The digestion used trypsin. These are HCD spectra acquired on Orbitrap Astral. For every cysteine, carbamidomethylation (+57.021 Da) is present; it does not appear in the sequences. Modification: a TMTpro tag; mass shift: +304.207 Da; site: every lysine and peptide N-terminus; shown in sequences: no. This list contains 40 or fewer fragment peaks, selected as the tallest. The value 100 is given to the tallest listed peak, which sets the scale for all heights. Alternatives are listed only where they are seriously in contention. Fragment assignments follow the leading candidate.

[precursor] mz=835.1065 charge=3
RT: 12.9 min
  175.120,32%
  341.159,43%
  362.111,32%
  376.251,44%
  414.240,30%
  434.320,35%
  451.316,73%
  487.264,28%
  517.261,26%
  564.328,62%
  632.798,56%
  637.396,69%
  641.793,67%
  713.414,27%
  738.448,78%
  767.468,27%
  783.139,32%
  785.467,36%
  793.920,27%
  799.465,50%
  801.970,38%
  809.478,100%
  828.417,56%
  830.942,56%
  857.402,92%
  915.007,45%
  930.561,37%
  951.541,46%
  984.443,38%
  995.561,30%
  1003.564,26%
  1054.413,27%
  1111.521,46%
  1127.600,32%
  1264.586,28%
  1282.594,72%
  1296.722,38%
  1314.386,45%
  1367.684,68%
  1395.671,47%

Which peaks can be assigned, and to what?
- b1, 376.251
- y1, 451.316
- b3, 564.328
- y2, 637.396
- y3, 738.448
- y4, 809.478
- y5, 995.561
- b8, 1111.521
- b10-H2O, 1264.586
- b10, 1282.594
- b11, 1395.671

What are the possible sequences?
1. ASTPN[Deamidated]GYDNGIIWATWK, 0.90

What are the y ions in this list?
y1, y2, y3, y4 and y5.

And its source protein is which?
Fibrinogen gamma chain (FGG, P02679), residues 383 to 399.